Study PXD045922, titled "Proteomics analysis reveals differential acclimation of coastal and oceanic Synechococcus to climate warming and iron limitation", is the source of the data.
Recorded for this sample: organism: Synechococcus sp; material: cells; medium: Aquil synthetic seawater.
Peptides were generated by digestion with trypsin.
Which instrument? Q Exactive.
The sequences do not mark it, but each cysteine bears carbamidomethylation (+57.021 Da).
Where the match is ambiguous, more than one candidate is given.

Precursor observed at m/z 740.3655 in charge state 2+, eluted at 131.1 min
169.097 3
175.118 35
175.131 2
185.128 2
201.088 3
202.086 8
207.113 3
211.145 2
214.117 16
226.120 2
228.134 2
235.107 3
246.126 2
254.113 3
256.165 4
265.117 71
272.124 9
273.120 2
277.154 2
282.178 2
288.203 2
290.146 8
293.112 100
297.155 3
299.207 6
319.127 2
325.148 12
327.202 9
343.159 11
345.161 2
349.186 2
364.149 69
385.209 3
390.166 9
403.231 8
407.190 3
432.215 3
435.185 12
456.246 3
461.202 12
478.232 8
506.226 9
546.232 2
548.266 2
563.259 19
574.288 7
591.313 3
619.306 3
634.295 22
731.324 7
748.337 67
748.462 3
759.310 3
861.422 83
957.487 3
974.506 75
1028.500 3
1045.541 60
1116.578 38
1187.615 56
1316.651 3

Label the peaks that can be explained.
175.118,y1+ +R
290.146,y2+ +D
403.231,y3+ +L
563.259,y4+ +C
634.295,y5+ +A
748.337,y6+ +N
861.422,y7+ +L
974.506,y8+ +L
1045.541,y9+ +A
1116.578,y10+ +A
1187.615,y11+ +A
1316.651,y12+ +E
293.112,b2+ +YE
364.149,b3+ +A
435.185,b4+ +A
506.226,b5+ +A
619.306,b6+ +L
273.120,y2-NH3+
546.232,y4-NH3+
957.487,y8-NH3+
265.117,a2+
407.190,a4+
591.313,a6+
185.128,AL internal
201.088,EA internal
214.117,AAA internal
228.134,LN internal
254.113,EAA-H2O internal
256.165,AAL internal
272.124,EAA internal
327.202,AAAL internal
343.159,EAAA internal

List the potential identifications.
YEAAALLNACLDR, probability 0.99

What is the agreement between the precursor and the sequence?
Theoretical m/z = 740.3667, thus error = -1.6 ppm.

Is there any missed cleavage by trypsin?
Zero.

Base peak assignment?
The peak at m/z 293.112 is b2+: the first 2 residues (YE), charge 1+.